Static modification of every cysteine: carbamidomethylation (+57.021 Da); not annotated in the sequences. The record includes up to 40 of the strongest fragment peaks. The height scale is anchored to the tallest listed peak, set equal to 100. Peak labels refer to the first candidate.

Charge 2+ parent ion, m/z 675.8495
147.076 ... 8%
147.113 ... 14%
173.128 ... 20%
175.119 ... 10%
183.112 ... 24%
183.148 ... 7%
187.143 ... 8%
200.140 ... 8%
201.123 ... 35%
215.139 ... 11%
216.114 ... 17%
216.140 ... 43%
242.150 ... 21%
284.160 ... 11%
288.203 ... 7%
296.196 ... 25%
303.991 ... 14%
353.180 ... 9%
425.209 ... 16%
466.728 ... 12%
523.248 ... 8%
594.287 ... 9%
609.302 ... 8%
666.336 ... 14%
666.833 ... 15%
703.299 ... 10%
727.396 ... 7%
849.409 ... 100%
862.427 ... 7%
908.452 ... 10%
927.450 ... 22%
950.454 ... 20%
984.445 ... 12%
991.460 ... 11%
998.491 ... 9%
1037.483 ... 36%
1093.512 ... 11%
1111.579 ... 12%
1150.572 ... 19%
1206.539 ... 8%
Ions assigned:
* 147.113 = y1
* 173.128 = a2
* 183.112 = b2-H2O
* 187.143 = int TL-CO
* 201.123 = b2
* 215.139 = int TL
* 296.196 = b3-H2O
* 425.209 = y9++
* 466.728 = y10-H2O++
* 523.248 = y5
* 594.287 = y6
* 666.833 = precursor-H2O++
* 849.409 = y9
* 950.454 = y10
* 1037.483 = y11
* 1150.572 = y12
Peptide matches:
  VTLSTPGTAGFGDK (confident)
Elemental formula: C59H95N15O21
Explained intensity: 56%
Bonds covered: 7 of 13
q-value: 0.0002
Organism: Bos taurus
Precursor neutral mass: 1349.684 Da
Order not fixed by the main ion series: V1-T2, P6-T8, G10-D13

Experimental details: Derived from Bos taurus. Conditions of this sample: material: hypothalamic arcuate nucleus. Proteins were cut into peptides with trypsin. Spectra were recorded on Q Exactive HF using HCD fragmentation.